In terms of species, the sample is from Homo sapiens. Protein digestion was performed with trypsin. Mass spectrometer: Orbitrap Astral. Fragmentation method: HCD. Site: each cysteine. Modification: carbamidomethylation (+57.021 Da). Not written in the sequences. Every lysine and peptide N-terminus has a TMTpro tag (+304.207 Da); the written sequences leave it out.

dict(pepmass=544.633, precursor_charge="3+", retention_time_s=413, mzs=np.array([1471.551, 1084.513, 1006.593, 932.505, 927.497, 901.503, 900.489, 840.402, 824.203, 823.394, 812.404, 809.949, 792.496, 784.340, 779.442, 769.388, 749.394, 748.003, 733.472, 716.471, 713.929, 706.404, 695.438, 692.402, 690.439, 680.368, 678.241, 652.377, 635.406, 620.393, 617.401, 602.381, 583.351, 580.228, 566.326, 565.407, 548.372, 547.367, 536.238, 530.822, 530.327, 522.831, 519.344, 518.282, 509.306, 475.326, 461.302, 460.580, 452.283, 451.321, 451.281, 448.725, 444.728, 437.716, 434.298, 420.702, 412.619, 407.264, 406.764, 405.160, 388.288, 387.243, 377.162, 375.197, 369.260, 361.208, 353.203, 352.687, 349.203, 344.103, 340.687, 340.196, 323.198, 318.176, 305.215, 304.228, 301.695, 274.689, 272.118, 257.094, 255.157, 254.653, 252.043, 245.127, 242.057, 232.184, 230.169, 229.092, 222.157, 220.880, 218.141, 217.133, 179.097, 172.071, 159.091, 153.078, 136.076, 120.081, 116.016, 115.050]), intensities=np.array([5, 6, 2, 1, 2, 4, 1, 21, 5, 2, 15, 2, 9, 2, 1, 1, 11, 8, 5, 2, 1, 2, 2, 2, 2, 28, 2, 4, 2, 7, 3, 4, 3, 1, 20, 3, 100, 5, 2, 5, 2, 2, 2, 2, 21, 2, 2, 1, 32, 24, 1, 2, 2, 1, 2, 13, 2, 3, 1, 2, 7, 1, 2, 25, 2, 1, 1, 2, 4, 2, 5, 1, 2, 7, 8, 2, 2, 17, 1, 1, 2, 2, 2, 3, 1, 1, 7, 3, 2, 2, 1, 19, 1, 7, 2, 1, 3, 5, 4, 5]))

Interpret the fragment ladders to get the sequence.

A neutral mass of 1630.877 Da follows from the precursor at m/z 544.633 with charge 3+.

y series, reading in from the C-terminus, initial value water plus a proton (19.018):
y1 451.321: +432.303 = K(+304.21)
y2 548.372: +97.051 = P
y3 695.438: +147.066 = F
y4 792.496: +97.058 = P
How far from the last y ion to MH+? 839.39 = a gap that this step does not resolve

For the b series, read from the N-terminus and start from a proton (1.007):
b1 452.283: +451.276 = F with the terminal +304.21
b2 509.306: +57.023 = G
b3 566.326: +57.020 = G
b4 680.368: +114.042 = N
b5 840.402: +160.034 = C(+57.02)
b7 1084.513: +244.111 = a mass that would fit F + P, or L/I + M
From the final b ion to the whole peptide (MH+ minus water): 529.36 = a mass that would fit K(+304.21) + P

Peptide: FGGNCPFPK | calculated mass: 1630.879 Da.

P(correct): 99%
Interpreted peaks: 451.32 is y1, 548.37 is y2, 274.69 is y2^2, 695.44 is y3, 792.50 is y4, 452.28 is b1, 509.31 is b2, 566.33 is b3, 680.37 is b4, 840.40 is b5, 1084.51 is b7, 434.30 is y1-NH3, 652.38 is a4, 812.40 is a5, 115.05 is int GG, 172.07 is int GN, 217.13 is int PF-CO, 229.09 is int GGN, 245.13 is int PF, 405.16 is int CPF, 120.08 is imm. F, 305.22 is intact tag